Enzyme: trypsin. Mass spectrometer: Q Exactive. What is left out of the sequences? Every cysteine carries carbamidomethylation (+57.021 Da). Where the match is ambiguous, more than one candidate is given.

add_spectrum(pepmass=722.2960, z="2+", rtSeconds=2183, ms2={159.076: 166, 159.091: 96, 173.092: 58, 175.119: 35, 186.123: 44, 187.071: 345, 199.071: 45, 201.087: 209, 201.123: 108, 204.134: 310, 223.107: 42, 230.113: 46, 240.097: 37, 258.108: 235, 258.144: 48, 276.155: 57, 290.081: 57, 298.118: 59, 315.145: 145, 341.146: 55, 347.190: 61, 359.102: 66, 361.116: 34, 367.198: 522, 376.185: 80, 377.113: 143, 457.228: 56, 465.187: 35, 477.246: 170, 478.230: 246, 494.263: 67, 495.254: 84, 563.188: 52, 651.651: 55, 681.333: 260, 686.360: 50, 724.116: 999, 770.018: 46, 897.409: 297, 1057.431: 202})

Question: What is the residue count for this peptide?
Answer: Number of residues: 12.

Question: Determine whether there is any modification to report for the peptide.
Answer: No, there is none to report.

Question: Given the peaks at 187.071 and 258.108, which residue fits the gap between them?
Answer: The separation is 71.037, consistent with alanine (A) at residue mass 71.037.

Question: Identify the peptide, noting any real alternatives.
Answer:
1. ADAECSEWQYGK (prob. 0.99)

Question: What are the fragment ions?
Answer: 367.20 y3, 187.07 b2, 204.13 y2, 897.41 y7, 681.33 y5, 478.23 y4-17, 258.11 b3, 201.09 AE internal, 1057.43 y8, 477.25 y4-18, 159.08 a2, 315.15 WQ internal, 377.11 ECS internal, 159.09 immonium W, 495.25 y4, 359.10 ECS-18 internal, 173.09 AE-28 internal, 290.08 EC internal, 563.19 CSEW internal, 230.11 a3, 186.12 y2-18, 240.10 b3-18, 361.12 AEC internal

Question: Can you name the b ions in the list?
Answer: b2 and b3.

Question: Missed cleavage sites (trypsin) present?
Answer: Missed sites: 0.

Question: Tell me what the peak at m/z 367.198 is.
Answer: At m/z 367.198: y3, corresponding to the last 3 residues (YGK), charge 1+.